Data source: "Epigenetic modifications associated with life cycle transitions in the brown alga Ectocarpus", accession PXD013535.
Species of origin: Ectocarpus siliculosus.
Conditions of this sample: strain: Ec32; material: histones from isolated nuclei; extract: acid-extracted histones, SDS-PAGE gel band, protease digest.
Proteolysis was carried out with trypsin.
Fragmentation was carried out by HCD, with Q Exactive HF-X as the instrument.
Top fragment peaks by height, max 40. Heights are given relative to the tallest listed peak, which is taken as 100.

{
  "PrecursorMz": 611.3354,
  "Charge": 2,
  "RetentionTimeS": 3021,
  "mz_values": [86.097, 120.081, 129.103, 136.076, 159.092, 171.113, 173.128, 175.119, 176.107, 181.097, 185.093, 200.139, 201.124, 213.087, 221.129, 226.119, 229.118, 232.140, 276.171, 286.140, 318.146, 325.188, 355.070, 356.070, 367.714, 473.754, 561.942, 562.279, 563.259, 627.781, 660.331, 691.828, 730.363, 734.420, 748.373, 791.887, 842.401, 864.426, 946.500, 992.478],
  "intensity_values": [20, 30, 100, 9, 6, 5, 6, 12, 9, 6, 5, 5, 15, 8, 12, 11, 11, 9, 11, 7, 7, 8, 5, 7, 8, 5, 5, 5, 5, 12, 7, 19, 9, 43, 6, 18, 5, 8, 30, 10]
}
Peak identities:
86.097,imm. L/I
120.081,imm. F
136.076,imm. Y
175.119,y1
276.171,b2
367.714,y6 2+
473.754,y8 2+
734.420,y6
946.500,y8
Candidate peptides:
1) FKPDPSVYLR - very likely, 90%
Modified residues: none | Calculated mass: 1220.6554 Da | Explained intensity: 33% | Bond coverage: 3 of 9 | Source protein: Haloacid dehalogenase-like hydrolase (Esi_0080_0016, D7G792) | Stretches of unproven order: F1-K2, P3-D4, P5-L9